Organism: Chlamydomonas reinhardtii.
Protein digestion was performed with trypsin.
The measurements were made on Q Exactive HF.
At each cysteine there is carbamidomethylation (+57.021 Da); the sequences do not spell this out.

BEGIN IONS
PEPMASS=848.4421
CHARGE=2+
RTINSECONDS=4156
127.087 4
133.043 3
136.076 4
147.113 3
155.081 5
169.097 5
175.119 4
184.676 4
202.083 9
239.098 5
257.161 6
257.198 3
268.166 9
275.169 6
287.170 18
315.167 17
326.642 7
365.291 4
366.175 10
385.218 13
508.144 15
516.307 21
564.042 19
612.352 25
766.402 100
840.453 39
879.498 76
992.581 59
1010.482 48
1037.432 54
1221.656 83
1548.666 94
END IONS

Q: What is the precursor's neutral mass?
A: 1694.870 Da, from (m/z − 1.00728) × 2.

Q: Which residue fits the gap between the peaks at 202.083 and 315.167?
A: For a gap of 113.084, the match is leucine or isoleucine (L/I), with residue mass 113.084.

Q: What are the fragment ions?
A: y1 (147.11), y2 (275.17), y4 (516.31), y6 (766.40), y7 (879.50), y8 (992.58), b3 (202.08), b4 (315.17), y2-18 (257.16), y3-18 (385.22), a4 (287.17), immonium C(cam) (133.04), immonium Y (136.08)

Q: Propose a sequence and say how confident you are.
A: SGGLCGTAIISYLQQK
Reliability: 99%

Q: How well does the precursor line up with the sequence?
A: Calculation gives m/z 848.4404, hence an error of +2.1 ppm.